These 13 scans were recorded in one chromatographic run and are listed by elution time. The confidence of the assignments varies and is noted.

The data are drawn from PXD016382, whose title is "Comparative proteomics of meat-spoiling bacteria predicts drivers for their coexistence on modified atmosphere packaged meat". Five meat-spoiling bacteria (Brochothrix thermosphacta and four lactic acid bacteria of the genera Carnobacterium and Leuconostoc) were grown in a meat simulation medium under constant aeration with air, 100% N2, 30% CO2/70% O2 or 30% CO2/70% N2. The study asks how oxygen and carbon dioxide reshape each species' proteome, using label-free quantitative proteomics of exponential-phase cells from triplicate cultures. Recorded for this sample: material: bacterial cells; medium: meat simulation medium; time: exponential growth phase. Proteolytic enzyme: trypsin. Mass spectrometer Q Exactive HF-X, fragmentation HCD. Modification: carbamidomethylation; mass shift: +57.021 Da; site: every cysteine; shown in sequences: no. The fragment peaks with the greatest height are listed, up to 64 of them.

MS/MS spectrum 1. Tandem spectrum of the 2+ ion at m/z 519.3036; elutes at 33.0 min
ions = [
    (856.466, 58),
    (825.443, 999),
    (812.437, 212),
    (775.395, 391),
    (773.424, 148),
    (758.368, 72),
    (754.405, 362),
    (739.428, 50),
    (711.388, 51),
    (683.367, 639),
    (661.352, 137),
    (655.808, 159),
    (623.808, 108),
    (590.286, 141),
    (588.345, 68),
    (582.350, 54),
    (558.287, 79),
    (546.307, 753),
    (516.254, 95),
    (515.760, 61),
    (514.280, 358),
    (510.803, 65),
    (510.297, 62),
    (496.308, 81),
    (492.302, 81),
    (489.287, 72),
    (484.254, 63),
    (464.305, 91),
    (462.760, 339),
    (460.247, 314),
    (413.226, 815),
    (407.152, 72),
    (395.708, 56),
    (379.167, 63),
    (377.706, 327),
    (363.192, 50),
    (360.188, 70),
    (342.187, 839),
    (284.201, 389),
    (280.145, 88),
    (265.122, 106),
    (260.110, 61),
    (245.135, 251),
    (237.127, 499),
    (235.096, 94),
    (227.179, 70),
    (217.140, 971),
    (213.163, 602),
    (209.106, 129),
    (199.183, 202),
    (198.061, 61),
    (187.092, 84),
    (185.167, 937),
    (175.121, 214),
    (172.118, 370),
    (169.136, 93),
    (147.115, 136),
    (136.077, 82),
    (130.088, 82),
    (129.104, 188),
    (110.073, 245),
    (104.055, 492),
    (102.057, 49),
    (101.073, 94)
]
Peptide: LVAAHGNSLR
Chance of being right: 0.99
Other candidates: none in contention
Order taken from the database: N7-L9
Peak annotations: y8 (825.443); a2 (185.167); y6²⁺ (342.187); y8²⁺ (413.226); y5 (546.307); y6 (683.367); b2 (213.163); b3 (284.201); y7 (754.405); y9²⁺ (462.760); y7²⁺ (377.706); H immonium (110.073); y1 (175.121); AH internal (209.106); a5 (464.305); AAH internal (280.145); b5 (492.302); y4 (489.287); precursor-H2O²⁺+i (510.803); precursor-H2O²⁺ (510.297)

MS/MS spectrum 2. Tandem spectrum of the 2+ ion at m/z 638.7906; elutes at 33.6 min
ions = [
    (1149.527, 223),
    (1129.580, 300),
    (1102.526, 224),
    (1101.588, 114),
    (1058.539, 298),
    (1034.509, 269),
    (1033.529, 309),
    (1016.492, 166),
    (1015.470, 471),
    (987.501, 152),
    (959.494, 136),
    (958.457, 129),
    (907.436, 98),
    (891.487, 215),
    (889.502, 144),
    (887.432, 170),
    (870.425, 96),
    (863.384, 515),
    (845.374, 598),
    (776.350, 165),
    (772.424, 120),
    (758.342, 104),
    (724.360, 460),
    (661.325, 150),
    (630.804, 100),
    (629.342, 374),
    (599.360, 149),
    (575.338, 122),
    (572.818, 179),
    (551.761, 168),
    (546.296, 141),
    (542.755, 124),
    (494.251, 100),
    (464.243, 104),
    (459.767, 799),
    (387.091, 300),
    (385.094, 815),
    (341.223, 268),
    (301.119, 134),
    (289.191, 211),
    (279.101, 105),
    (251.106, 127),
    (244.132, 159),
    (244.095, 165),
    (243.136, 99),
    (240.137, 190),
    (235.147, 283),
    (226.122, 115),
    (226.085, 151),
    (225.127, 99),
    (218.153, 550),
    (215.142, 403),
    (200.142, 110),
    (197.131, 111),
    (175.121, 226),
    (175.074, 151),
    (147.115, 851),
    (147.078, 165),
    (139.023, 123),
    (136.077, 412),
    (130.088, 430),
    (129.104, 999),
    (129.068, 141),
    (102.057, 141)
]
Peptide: SSSGLS[Dehydrated]DDEIER
Chance of being right: 0.65
Other candidates: SSSGLSD[Dehydrated]DEIER, probability 0.20
The site of the modification is ambiguous.
From protein: Chaperone protein DnaK (dnaK, A0A7Z8G4H6)
Position in protein: 474-485
Peak annotations under the best match: y7 (845.374); y9 (1015.470); y1 (175.121); y10 (1102.526); y10²⁺ (551.761); y6 (776.350); a2 (147.078); b3-H2O (244.095); b2 (175.074); y5 (661.325); y4 (546.296); E immonium (102.057); b4-H2O (301.119); y8 (958.457); y10-H2O²⁺ (542.755); y6-H2O (758.342)

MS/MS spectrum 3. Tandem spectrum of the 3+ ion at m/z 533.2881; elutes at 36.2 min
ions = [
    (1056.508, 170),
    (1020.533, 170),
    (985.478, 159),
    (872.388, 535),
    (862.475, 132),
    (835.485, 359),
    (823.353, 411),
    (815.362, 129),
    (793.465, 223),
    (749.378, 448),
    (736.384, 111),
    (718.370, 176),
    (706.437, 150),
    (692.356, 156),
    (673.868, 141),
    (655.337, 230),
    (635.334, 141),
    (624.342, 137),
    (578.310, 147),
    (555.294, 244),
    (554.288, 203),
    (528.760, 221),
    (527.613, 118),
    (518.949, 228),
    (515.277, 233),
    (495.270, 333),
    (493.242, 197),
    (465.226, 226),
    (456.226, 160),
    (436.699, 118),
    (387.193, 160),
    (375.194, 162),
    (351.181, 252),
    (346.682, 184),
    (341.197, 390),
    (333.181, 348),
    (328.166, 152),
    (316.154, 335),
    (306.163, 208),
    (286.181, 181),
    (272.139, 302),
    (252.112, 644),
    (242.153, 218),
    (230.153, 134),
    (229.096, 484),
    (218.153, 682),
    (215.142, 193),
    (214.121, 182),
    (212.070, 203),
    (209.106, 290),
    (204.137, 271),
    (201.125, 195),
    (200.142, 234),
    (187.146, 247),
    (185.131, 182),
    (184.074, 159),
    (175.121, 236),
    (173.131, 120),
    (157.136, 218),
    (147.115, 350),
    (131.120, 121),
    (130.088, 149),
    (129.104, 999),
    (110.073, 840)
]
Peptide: [Carbamyl]-AHVNIGTIGHVDHGK
Chance of being right: 0.85
Other candidates: none in contention
From protein: Elongation factor Tu (tuf, A0A2R7ZTT3)
Position in protein: 11-25
Order taken from the database: none
Peak annotations: y1-H2O (129.104); H immonium (110.073); b2 (252.112); y7 (749.378); y3 (341.197); y1 (147.115); y14³⁺ (495.270); y2 (204.137); b3 (351.181); y5 (555.294); b4 (465.226); y6²⁺ (346.682); b7-H2O (718.370); y10 (1020.533); y7²⁺ (375.194); y4 (456.226); y6 (692.356); y1-NH3 (130.088); b5 (578.310); y13²⁺ (673.868); b6 (635.334); y12²⁺ (624.342); precursor-NH3³⁺ (527.613); b7 (736.384)

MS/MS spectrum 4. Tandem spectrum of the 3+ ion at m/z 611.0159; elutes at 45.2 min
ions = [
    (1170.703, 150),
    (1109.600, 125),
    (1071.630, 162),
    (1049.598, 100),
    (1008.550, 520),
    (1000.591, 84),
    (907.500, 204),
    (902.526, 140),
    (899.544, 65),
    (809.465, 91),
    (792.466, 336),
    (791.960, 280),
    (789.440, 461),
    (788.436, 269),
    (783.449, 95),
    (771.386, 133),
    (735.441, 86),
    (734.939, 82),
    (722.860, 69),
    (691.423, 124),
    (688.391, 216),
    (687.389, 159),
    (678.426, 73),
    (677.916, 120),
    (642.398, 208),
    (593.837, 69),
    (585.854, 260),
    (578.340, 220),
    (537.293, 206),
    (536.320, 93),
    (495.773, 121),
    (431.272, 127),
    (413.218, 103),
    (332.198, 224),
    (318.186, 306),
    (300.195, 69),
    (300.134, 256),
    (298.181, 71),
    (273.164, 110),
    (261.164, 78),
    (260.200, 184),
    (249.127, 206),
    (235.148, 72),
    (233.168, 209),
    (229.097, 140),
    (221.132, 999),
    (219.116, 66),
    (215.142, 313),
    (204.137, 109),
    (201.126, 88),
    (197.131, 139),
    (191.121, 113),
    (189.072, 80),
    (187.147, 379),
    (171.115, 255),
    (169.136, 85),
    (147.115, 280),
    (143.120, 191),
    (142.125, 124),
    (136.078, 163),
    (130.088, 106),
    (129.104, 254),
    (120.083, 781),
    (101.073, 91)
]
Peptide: TFNNAIVATGSRPIEIK
Chance of being right: 0.99
Other candidates: none in contention
From protein: Dihydrolipoyl dehydrogenase (lpdA, A0A7Z8G4T7)
Position in protein: 140-156
Order taken from the database: T1-F2, G10-R12, P13-E15
Peak annotations: a2 (221.132); F immonium (120.083); y15²⁺+i (792.466); y15²⁺ (791.960); y1 (147.115); y11²⁺ (585.854); NNA internal (300.134); y1-H2O (129.104); y12²⁺ (642.398); b2 (249.127); y2 (260.200); y10 (1071.630); y11 (1170.703); y13²⁺ (677.916); y1-NH3 (130.088); NNAI internal (413.218); y15-NH3²⁺ (783.449); y10²⁺ (536.320); y14²⁺+i (735.441); y9 (1000.591); y14²⁺ (734.939); y5²⁺ (300.195); y8 (899.544)

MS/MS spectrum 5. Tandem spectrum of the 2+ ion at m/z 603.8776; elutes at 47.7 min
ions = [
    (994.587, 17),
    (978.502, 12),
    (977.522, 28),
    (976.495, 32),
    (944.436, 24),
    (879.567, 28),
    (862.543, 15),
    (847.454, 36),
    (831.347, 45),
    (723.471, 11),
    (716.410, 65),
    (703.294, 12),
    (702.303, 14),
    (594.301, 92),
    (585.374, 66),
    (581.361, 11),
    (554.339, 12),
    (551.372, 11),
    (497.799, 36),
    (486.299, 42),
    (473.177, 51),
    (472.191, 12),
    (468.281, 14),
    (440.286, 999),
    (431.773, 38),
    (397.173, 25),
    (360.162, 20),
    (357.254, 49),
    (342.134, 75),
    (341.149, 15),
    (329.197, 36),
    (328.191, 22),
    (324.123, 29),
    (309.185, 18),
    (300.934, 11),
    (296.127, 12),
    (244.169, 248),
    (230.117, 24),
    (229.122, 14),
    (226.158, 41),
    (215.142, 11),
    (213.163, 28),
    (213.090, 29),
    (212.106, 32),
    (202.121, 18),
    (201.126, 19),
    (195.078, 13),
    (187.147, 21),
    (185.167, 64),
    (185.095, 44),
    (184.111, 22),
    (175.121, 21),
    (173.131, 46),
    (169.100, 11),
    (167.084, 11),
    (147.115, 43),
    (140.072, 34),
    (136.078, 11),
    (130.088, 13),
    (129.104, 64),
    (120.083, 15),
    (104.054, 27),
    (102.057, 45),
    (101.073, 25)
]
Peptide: VLDPALLRPGR
Chance of being right: 0.98
Other candidates: none in contention
Order taken from the database: P4-R8, P9-G10
Peak annotations: y8²⁺ (440.286); a2 (185.167); DP-CO internal (185.095); y8-NH3²⁺ (431.773); y9²⁺ (497.799); y3 (329.197); DP internal (213.090); y8 (879.567); b2 (213.163); b3 (328.191); y1 (175.121); LD-CO internal (201.126); y9 (994.587); y8-NH3 (862.543); LD internal (229.122); y10²⁺ (554.339); PA internal (169.100); PALLR internal (551.372); y5-NH3 (581.361)

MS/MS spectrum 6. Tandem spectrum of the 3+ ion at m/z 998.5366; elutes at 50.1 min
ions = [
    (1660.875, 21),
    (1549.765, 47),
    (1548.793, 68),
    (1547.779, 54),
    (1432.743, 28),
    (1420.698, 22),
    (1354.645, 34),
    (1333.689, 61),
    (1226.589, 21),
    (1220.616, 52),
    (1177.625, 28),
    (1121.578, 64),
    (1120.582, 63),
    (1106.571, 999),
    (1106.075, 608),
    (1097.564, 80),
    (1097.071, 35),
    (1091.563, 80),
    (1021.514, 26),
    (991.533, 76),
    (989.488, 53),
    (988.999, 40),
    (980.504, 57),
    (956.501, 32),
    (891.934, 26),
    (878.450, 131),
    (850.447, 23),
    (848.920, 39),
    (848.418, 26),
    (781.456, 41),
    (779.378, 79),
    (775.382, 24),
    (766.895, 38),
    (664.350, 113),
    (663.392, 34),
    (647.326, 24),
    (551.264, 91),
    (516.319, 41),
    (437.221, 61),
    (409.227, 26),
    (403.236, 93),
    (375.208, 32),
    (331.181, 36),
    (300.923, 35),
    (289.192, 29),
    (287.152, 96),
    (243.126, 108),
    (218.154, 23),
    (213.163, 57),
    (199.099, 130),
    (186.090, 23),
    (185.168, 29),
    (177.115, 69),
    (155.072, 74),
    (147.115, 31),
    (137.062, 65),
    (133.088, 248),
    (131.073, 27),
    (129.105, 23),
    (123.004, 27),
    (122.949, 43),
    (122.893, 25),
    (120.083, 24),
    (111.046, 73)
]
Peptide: [Carbamyl]-SRIQVRLGEHNIDVLEGNEQFINAAK
Chance of being right: 0.85
Other candidates: none in contention
From protein: Trypsin (P00761)
Position in protein: 52-77
Order taken from the database: S1-R2, I3-R6, L7-E9, H10-N11, N18-Q20
Peak annotations: y20²⁺+i (1106.571); y20²⁺ (1106.075); b2 (287.152); y4 (403.236); y20-NH3²⁺ (1097.564); y10 (1091.563); y14+i (1548.793); LGEH internal (437.221); b11 (1333.689); b17²⁺ (980.504); y14 (1547.779); y11 (1220.616); y5 (516.319); y20-H2O²⁺ (1097.071); y6 (663.392); FIN internal (375.208); y17²⁺ (956.501); y1 (147.115); y3 (289.192); y13 (1432.743); F immonium (120.083); y2 (218.154); y1-H2O (129.105); b14 (1660.875)

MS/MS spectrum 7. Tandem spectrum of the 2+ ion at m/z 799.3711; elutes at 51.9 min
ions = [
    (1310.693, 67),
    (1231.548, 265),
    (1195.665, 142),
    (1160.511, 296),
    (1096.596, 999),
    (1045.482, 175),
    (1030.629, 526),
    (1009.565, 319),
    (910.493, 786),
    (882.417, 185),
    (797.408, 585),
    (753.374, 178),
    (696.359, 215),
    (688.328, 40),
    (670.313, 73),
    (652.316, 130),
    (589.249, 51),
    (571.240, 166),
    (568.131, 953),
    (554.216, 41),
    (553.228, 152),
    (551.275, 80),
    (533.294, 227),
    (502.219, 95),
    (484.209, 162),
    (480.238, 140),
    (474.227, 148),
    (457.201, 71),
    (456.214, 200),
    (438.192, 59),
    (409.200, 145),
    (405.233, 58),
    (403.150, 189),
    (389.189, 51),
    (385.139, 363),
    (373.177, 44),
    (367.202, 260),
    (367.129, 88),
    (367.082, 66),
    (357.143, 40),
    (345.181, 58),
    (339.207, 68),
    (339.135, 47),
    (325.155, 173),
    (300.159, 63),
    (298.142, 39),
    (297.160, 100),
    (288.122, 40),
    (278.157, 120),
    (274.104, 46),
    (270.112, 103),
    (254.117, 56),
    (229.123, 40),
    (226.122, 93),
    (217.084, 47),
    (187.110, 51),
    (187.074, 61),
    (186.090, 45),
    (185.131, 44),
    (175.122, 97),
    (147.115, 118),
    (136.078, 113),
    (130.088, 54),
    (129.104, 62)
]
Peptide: D[Dehydrated]GVIADYETTAAMMK
Chance of being right: 0.85
Other candidates: none in contention
Order taken from the database: D1-V3
Peak annotations: y10 (1160.511); y11 (1231.548); b4 (367.202); y8 (882.417); y7 (753.374); y9 (1045.482); y3 (409.200); y4 (480.238); y2 (278.157); y1 (147.115); Y immonium (136.078); a3 (226.122); y5 (551.275); a4 (339.207); IAD internal (300.159); y1-H2O (129.104); TTAA internal (345.181); b3 (254.117); y1-NH3 (130.088)

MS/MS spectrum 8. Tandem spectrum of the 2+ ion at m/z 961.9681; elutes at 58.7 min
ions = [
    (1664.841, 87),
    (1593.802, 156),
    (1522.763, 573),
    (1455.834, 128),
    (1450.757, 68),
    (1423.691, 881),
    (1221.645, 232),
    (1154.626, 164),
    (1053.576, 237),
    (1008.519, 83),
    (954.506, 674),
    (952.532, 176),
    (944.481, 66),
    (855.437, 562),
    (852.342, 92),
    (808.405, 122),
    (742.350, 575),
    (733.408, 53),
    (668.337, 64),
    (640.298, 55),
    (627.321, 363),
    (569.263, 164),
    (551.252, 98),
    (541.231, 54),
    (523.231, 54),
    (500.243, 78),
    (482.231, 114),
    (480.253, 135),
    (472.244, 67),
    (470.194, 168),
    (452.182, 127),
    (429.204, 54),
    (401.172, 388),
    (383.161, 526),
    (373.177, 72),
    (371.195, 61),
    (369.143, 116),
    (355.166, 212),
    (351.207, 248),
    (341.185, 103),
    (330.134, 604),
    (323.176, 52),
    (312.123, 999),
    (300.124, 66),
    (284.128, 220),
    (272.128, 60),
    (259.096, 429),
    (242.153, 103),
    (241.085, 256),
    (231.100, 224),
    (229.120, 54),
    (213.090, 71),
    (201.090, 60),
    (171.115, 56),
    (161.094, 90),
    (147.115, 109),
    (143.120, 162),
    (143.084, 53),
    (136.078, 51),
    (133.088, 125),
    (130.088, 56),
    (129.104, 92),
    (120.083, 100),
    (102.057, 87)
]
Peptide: EEAAVN[Ammonia-loss]GDTVVIDFEGFK
Chance of being right: 0.70
Other candidates: none in contention
Peak annotations: b3-H2O (312.123); y13 (1423.691); y8 (954.506); b3 (330.134); y6 (742.350); y14 (1522.763); y7 (855.437); b4-H2O (383.161); b2 (259.096); b4 (401.172); y5 (627.321); b2-H2O (241.085); y3 (351.207); y9 (1053.576); a2 (231.100); y10 (1154.626); AV-CO internal (143.120); y15 (1593.802); y4 (480.253); VN[Ammonia-loss]GD internal (369.143); b5-H2O (482.231); y1 (147.115); AAV internal (242.153); F immonium (120.083); b9-H2O (852.342); y1-H2O (129.104); y16 (1664.841); a1 (102.057); b5 (500.243); a4 (373.177); a5 (472.244); EAAV internal (371.195); EAA internal (272.128); EA internal (201.090); AV internal (171.115); y1-NH3 (130.088); ID internal (229.120); AA internal (143.084)

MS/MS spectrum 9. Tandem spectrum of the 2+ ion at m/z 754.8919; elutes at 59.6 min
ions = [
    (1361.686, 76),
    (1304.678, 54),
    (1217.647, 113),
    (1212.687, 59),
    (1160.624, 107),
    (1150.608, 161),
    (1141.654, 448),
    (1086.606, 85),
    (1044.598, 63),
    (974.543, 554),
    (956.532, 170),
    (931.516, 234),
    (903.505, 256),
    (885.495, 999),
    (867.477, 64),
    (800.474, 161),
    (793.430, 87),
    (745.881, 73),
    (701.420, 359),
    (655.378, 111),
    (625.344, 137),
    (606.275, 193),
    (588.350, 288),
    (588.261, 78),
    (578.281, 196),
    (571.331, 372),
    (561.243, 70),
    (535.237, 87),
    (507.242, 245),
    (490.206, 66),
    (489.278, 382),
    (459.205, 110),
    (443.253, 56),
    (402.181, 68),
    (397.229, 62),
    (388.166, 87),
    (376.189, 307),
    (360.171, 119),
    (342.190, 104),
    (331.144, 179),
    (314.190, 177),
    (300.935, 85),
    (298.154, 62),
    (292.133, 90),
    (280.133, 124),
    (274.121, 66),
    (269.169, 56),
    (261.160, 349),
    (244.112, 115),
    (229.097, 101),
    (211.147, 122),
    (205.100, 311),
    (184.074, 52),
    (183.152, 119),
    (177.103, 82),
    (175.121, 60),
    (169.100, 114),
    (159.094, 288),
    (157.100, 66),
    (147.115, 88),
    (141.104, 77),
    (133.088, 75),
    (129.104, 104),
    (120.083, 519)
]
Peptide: FGSGWAW[Oxidation]LVLDGGK
Chance of being right: 0.75
Other candidates: none in contention
Peak annotations: y8-H2O (885.495); y9 (974.543); F immonium (120.083); y5 (489.278); y3 (261.160); b2 (205.100); y4 (376.189); W immonium (159.094); y8 (903.505); a5 (507.242); a6 (578.281); b6 (606.275); b4-H2O (331.144); y9-H2O (956.532); GW internal (244.112); y11 (1217.647); y10 (1160.624); y1-H2O (129.104); b3 (292.133); y1 (147.115); b5 (535.237); GSGW internal (388.166); a2 (177.103); b6-H2O (588.261); precursor-H2O²⁺ (745.881); SGWA internal (402.181); b3-H2O (274.121); y8-H2O²⁺ (443.253); y12 (1304.678)

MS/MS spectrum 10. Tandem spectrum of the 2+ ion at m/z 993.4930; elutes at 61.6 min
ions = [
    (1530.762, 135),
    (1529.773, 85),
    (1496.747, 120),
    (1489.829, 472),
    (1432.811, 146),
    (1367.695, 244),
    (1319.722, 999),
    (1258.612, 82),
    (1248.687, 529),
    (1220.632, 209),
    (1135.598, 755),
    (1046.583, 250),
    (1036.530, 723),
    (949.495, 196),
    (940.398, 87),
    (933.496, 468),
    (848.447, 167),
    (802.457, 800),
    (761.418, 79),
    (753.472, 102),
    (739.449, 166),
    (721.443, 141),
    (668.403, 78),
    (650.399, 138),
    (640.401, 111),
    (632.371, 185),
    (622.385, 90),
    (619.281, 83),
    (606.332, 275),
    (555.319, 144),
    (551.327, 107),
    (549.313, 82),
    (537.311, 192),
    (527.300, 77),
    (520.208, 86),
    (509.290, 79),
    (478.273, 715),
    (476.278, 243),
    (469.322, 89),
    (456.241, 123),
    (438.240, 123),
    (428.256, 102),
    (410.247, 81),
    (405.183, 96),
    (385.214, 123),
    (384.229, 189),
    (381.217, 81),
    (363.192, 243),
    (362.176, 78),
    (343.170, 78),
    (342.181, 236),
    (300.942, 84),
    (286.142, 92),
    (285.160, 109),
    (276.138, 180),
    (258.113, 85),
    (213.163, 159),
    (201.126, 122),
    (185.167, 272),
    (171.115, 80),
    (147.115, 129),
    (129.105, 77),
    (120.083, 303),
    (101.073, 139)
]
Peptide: none found

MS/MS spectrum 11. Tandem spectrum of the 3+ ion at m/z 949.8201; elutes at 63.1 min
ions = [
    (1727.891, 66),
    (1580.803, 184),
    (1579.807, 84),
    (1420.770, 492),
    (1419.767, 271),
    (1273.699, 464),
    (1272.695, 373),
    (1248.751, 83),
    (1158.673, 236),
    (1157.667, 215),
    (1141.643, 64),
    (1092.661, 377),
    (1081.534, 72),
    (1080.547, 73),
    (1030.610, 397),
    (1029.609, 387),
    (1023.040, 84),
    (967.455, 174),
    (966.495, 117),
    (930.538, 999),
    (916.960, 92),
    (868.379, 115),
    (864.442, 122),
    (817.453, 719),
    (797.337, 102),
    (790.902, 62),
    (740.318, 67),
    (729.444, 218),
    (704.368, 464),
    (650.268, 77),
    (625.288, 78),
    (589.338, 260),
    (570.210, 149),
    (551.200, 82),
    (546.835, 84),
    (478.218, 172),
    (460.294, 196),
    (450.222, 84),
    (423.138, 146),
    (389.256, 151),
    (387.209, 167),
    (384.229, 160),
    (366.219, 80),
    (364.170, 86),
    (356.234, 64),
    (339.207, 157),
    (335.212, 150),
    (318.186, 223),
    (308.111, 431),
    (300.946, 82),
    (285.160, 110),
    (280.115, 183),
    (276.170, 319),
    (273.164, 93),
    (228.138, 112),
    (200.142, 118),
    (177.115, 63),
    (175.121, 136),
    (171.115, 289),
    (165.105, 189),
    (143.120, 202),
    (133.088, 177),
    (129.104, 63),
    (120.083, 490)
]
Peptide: TDLTEELIVTIDGEDAKDLDDAVTVR picked at isotope +1
Chance of being right: 0.55
Other candidates: none in contention
Peak annotations: y1 (175.121); y18²⁺ (966.495); y17²⁺ (916.960); y19²⁺ (1023.040)

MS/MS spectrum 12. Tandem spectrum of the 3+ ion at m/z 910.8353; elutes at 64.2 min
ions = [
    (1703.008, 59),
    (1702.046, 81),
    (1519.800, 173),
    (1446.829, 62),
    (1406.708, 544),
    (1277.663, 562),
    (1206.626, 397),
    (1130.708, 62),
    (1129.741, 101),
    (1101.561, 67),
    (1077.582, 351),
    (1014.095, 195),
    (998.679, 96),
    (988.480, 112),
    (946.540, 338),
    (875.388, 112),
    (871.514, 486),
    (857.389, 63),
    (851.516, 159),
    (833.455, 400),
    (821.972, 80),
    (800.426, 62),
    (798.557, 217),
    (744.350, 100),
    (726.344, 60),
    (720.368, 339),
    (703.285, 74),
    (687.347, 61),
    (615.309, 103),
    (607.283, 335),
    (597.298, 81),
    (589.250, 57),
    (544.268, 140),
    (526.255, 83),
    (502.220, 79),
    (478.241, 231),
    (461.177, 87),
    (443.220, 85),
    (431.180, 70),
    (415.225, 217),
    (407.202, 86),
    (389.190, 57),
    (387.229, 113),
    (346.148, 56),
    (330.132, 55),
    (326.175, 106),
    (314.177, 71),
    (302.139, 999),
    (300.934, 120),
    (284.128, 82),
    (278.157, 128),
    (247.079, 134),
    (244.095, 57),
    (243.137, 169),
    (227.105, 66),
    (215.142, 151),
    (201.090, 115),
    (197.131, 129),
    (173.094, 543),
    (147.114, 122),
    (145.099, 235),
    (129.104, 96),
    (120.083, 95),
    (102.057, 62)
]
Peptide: MDVDQNPEVPASFGIMSIPTLLVKK picked at isotope +1
Chance of being right: 0.90
Other candidates: none in contention
From protein: Thioredoxin (trxA, A0A2R8A1R7)
Position in protein: 54-78
Order taken from the database: M1-D2, Q5-N6, P7-V9, P10-M16, S17-I18, P19-K24
Peak annotations: y7 (798.557); y19²⁺ (1014.095); y16²⁺ (851.516); b2 (247.079); y1 (147.114); y1-H2O (129.104); y9 (998.679); F immonium (120.083); b4 (461.177); b6 (703.285); E immonium (102.057); b3 (346.148)

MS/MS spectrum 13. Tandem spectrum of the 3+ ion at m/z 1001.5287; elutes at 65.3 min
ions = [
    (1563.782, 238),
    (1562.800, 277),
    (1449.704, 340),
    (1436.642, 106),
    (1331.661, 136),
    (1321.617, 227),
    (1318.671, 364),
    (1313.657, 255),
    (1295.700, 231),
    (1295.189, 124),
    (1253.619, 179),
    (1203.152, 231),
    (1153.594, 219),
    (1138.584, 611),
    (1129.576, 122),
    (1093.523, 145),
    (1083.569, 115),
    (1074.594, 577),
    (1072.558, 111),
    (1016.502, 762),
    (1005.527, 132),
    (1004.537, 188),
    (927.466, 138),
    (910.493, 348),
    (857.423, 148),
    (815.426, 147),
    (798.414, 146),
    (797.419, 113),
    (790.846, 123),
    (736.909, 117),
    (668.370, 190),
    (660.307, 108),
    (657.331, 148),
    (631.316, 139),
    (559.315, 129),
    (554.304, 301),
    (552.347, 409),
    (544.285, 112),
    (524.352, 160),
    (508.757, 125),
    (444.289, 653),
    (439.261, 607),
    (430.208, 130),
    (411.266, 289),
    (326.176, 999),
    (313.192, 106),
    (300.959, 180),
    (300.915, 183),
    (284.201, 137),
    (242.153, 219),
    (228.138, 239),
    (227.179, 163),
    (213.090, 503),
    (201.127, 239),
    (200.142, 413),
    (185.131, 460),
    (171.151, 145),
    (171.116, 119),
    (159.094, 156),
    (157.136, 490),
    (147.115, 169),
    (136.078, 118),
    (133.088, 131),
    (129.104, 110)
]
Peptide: VGVLRAM[Oxidation]AADPDIILMDEPFSALDPISK picked at isotope +2
Chance of being right: 0.85
Other candidates: none in contention
Order taken from the database: V1-I14, D17-E18, P19-S21, A22-L23, P25-S27
Peak annotations: y4 (444.289); y10 (1074.594); y12 (1318.671); y13 (1449.704); y14 (1562.800); y1 (147.115); y5 (559.315); b21²⁺ (1129.576); a2 (129.104)